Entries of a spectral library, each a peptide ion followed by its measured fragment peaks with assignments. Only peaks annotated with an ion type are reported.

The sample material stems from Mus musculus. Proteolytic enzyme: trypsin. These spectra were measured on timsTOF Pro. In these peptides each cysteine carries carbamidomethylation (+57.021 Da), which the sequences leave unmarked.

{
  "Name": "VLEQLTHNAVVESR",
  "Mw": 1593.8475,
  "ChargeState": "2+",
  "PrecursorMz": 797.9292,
  "peakList": [[1594.852, 100, "precursor"], [911.460, 9, "y8"], [1012.517, 8, "y9"], [1125.605, 6, "y10"], [774.409, 6, "y7"], [691.854, 5, "y12(2+)"], [789.422, 5, "precursor-NH3(2+)"], [1495.787, 4, "y13"], [660.362, 3, "y6"], [788.915, 3, "precursor-H2O(2+)"], [490.258, 2, "y4"], [627.334, 2, "y11(2+)"], [1253.665, 2, "y11"], [1236.632, 2, "y11-NH3"], [935.494, 2, "b8"], [682.849, 1, "y12-H2O(2+)"], [583.341, 1, "b5"], [894.439, 1, "y8-NH3"], [1204.662, 1, "b11"]]
}
P(correct): 0.99

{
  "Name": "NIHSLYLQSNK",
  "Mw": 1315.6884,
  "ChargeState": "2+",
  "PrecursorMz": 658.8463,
  "peakList": [[728.359, 100, "b6"], [952.510, 78, "y8"], [1089.559, 44, "y9"], [545.287, 42, "y9(2+)"], [565.303, 21, "b5"], [752.387, 20, "y6"], [547.290, 19, "b5-H2O"], [935.480, 18, "y8-NH3"], [865.473, 16, "y7"], [286.165, 12, "y5-H2O(2+)"], [434.215, 12, "b4-H2O"], [348.185, 10, "y3"], [459.213, 9, "y4-NH3"]]
}
P(correct): 0.99

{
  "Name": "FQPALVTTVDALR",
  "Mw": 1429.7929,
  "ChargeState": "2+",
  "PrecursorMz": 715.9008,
  "peakList": [[1155.670, 100, "y11"], [775.427, 47, "y7"], [874.498, 30, "y8"], [987.582, 16, "y9"], [674.380, 9, "y6"], [573.333, 8, "y5"], [282.179, 7, "int. PAL"], [1058.619, 6, "y10"], [656.373, 6, "b6"], [276.132, 5, "b2"], [494.297, 3, "y9(2+)"], [427.195, 2, "b4-NH3"], [259.106, 2, "b2-NH3"]]
}
P(correct): 0.99